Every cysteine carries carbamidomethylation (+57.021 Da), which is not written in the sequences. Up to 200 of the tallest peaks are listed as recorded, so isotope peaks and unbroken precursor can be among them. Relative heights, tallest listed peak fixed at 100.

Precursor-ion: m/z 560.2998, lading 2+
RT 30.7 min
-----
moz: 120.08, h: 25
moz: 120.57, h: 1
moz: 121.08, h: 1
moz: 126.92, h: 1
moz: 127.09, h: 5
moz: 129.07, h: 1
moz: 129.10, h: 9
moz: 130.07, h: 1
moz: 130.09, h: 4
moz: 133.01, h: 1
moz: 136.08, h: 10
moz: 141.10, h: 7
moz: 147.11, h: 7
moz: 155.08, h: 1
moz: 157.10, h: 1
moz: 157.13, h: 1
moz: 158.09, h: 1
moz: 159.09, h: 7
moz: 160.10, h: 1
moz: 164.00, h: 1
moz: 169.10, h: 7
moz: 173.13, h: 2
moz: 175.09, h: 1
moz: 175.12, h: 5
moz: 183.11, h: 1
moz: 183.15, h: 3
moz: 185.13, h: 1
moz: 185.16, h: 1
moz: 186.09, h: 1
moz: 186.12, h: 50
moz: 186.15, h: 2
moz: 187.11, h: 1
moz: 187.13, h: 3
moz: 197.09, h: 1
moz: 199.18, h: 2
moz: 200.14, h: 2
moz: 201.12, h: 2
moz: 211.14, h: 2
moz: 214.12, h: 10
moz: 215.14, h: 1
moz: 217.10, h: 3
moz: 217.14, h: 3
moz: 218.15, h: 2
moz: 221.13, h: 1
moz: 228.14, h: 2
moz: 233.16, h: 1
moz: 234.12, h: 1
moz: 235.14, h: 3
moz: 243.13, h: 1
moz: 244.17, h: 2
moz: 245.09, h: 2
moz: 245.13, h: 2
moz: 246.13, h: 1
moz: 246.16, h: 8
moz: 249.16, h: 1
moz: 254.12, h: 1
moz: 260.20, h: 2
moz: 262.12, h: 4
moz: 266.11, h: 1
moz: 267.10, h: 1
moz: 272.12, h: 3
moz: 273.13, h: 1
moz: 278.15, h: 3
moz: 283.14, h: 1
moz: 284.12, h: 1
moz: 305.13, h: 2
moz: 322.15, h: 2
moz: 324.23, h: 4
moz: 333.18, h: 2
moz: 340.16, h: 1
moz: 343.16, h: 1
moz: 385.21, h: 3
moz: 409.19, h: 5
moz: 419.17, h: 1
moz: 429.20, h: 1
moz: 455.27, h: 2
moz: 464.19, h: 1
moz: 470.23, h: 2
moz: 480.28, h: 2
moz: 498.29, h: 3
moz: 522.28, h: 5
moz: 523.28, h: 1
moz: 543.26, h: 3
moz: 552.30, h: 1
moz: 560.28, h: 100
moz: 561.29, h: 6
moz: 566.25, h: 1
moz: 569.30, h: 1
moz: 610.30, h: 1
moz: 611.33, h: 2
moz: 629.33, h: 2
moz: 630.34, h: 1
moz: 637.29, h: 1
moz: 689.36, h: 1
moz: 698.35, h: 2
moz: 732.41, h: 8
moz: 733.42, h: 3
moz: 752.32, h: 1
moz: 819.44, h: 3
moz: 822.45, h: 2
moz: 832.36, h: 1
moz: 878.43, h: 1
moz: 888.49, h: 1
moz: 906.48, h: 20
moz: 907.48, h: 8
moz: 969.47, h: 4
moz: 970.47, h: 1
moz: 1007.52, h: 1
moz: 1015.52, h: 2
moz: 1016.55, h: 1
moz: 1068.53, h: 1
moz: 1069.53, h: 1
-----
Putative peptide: NVSSPILMMK
ID confidence: high
Chemical formula: C48H86N12O14S2
Error: +2.0 ppm
Matched intensity: 34%
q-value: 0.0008
Precursor neutral mass: 1118.585 Da
Residues whose order the peaks leave open: N1-V2, P5-I6
Fragment matches:
ion	m/z
y1+	147.11
y2+	278.15
y3+	409.19
y4+	522.28
y6+	732.41
y7+	819.44
y8+	906.48
b2+	214.12
y1-H2O+	129.10
y1-NH3+	130.09
b2-NH3+	197.09
b3-H2O+	283.14
b3-NH3+	284.12
a2+	186.12
int. SSP-H2O	254.12
int. SSP	272.12
int. PIL	324.23
int. SSPI	385.21
int. PILM	455.27
a2+ M+1	187.13
y6+ M+1	733.42
y8+ M+1	907.48

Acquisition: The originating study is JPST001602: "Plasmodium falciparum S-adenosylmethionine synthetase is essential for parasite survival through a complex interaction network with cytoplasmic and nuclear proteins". Sample conditions: organism: Plasmodium falciparum; strain: NF54; extract: streptavidin pull-down of biotinylated proteins; method: nanoLC-MS/MS Orbitrap Exploris 480 DDA positive mode. Protein cleavage by trypsin. The fragmentation method was HCD.